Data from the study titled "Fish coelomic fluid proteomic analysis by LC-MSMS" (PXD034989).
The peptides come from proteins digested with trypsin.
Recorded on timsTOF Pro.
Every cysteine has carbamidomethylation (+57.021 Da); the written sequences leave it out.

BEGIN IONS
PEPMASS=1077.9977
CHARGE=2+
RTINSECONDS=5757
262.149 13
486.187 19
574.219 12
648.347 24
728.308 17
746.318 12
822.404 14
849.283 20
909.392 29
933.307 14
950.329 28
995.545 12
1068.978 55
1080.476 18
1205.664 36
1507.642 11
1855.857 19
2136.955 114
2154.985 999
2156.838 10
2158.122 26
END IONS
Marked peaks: y2 (262.149) | b5 (574.219) | y5 (648.347) | b7 (849.283) | b8-NH3 (933.307) | b8 (950.329) | prec-H2O 2+ (1068.978) | y10 (1205.664) | b13 (1507.642) | prec (2154.985)
Suggested sequence: WNDASCDTPLSFICLISR
Match confidence: good
Competing matches: nothing close
Modifications: only the fixed ones | Molecular formula: C93H143N25O30S2 | Monoisotopic mass: 2153.9874 Da | Mass error: -3.0 ppm | Matched intensity: 81% | Cleavages seen: 5 of 17 | Precursor neutral mass: 2153.981 Da